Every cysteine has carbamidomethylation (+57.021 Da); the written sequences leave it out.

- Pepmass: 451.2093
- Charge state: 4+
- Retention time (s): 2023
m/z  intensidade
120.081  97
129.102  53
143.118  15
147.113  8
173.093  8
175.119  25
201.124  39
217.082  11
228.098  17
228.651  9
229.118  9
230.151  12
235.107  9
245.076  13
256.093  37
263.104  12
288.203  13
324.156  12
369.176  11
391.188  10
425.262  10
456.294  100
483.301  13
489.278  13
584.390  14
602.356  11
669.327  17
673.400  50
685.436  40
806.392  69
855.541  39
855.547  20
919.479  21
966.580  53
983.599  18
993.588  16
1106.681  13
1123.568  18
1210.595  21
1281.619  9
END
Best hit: FDEEASGFIHEDHLR [0.99]
PTMs: none; Elemental formula: C79H112N22O27; Monoisotopic mass: 1800.8067 Da; Precursor error: +0.8 ppm; Share of listed intensity explained: 33%; Bonds covered: 10 of 14; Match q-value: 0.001; Source protein: Myosin regulatory light polypeptide 9 (MYL9, P24844); Observed mass: 1800.808 Da; Cleavage: one end was not made by the enzyme
Annotation: {"120.081": "Imm-F", "175.119": "y1+", "235.107": "a2+", "263.104": "b2+", "288.203": "y2+", "425.262": "y3+", "669.327": "y5+", "806.392": "y6+", "919.479": "y7+", "1123.568": "y9+", "1210.595": "y10+", "1281.619": "y11+"}

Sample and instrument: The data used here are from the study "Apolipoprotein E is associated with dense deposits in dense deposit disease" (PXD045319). Sample from Homo sapiens. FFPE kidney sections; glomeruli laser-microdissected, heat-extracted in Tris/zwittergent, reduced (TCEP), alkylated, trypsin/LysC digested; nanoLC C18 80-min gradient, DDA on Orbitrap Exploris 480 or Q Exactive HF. Recorded for this sample: material: laser-microdissected glomeruli (FFPE kidney biopsy). Peptides were generated by digestion with trypsin.